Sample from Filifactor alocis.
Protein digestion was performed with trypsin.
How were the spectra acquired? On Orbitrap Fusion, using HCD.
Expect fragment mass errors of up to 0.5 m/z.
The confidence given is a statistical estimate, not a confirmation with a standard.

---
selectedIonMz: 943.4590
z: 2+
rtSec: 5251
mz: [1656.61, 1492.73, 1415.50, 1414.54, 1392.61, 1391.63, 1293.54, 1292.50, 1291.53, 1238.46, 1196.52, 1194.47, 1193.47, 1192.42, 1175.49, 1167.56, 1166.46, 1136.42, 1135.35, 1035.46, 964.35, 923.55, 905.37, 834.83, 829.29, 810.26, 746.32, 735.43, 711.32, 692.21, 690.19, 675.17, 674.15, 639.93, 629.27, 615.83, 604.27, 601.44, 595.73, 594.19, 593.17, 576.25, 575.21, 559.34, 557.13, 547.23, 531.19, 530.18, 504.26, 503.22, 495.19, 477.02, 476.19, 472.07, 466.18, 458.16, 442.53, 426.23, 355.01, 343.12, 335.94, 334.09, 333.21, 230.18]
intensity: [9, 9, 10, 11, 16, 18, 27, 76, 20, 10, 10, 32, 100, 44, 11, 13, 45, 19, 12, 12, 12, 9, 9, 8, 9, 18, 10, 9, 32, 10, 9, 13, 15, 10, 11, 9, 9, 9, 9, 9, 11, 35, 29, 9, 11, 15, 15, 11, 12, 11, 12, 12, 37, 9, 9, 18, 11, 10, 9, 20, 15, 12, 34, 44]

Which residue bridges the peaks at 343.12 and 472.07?
Gap: 128.95 | Match: glutamate (E) | Residue mass: 129.04

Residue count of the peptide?
15 residues in total.

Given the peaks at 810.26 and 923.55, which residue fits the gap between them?
Peak-to-peak difference 113.29; matches leucine or isoleucine (L/I), residue mass 113.08.

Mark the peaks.
711.32 [y(5)+], 810.26 [y(6)+ +V], 923.55 [y(7)+ +I], 1166.46 [y(9)+ +NE], 1414.54 [y(11)+ +TF], 1656.61 [y(13)+ +LE], 230.18 [b(2)+ +TQ], 343.12 [b(3)+ +L], 472.07 [b(4)+ +E], 1175.49 [b(10)+], 1035.46 [y(8)-NH3+], 692.21 [a(6)+], 1167.56 [y(9)+ 13C], 1415.50 [y(11)+ 13C]

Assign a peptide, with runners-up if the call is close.
TQLETFNEIVQM[Oxidation]NRF (prob. 99%)

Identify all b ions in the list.
b2, b3, b4 and b10.

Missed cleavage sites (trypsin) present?
1 missed, following R14.

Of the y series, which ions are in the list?
y5, y6, y7, y9, y11 and y13.

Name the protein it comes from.
2-hydroxyglutaryl-CoA dehydratase D-component (hgdB, D6GTN6), residues 368 to 382.